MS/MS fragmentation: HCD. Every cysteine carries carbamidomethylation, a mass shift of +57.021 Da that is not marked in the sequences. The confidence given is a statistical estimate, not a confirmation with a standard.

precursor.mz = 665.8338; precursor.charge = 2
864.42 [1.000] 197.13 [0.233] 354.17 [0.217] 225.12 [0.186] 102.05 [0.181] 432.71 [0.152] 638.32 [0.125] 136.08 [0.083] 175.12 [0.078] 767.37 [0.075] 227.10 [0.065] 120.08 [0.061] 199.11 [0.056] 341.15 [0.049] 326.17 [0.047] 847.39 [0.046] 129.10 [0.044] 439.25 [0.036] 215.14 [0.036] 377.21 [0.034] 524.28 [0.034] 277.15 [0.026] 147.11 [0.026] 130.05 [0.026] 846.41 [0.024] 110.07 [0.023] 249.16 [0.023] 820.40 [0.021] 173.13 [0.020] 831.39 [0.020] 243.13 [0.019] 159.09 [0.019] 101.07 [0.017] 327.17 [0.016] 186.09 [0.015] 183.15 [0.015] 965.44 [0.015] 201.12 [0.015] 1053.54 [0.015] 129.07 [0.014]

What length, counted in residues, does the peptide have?
A total of 11 residues.

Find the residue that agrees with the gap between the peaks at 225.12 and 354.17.
Gap: 129.05 | Match: glutamate (E) | Residue mass: 129.04

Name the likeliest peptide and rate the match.
[Gln->pyro-Glu]-QLEIPENFTTR
ID confidence: 99%

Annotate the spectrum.
101.07 is immonium Q, 102.05 is immonium E, 120.08 is immonium F, 175.12 is y1, 197.13 is a2, 199.11 is internal PE-CO, 215.14 is internal LE-CO, 225.12 is b2, 227.10 is internal PE, 243.13 is internal LE, 326.17 is a3, 341.15 is internal PEN, 354.17 is b3, 377.21 is y3, 432.71 is y7(2+), 524.28 is y4, 638.32 is y5, 767.37 is y6, 846.41 is y7-H2O, 847.39 is y7-NH3, 864.42 is y7